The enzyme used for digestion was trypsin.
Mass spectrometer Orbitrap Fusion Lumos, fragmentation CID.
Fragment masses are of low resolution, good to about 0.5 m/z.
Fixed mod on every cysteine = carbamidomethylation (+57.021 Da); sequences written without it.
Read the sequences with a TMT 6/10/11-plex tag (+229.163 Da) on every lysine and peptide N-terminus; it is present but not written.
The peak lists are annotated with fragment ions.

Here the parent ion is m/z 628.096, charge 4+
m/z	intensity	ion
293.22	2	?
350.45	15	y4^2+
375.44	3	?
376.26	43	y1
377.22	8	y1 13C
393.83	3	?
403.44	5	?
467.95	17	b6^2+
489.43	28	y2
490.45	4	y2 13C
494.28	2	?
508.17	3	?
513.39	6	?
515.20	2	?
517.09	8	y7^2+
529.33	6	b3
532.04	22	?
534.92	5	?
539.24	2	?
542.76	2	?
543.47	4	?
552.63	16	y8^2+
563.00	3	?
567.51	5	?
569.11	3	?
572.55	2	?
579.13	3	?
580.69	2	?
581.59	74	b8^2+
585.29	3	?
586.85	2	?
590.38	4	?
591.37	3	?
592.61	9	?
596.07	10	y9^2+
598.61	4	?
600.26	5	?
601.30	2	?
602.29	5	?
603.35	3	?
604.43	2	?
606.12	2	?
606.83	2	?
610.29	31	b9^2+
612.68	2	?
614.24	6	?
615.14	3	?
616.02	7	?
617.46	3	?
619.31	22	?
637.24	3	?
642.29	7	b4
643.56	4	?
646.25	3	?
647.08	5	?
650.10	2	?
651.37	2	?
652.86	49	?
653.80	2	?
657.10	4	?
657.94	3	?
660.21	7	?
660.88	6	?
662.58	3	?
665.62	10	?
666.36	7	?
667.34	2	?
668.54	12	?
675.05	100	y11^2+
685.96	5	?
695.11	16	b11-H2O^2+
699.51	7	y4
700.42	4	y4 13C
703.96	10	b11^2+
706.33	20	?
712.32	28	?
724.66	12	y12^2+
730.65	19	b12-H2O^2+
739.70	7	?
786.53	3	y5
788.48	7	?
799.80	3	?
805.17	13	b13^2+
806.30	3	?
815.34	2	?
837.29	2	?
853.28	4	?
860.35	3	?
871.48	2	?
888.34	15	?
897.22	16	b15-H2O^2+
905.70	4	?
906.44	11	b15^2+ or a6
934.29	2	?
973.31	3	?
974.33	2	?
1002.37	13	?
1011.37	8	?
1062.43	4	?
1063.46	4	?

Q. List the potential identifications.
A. AIDIYEQVGTSAMDSPLLK
How sure: 99%

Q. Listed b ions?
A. b3, b4, b6, b8, b9, b11 and b13.

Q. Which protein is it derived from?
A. Alpha-soluble NSF attachment protein (Napa, Q9DB05), residues 181 to 199.

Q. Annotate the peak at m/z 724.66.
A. Ion y12^2+ is the peak at m/z 724.66: the last 12 residues (VGTSAMDSPLLK), charge 2+.

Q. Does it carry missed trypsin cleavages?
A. Zero.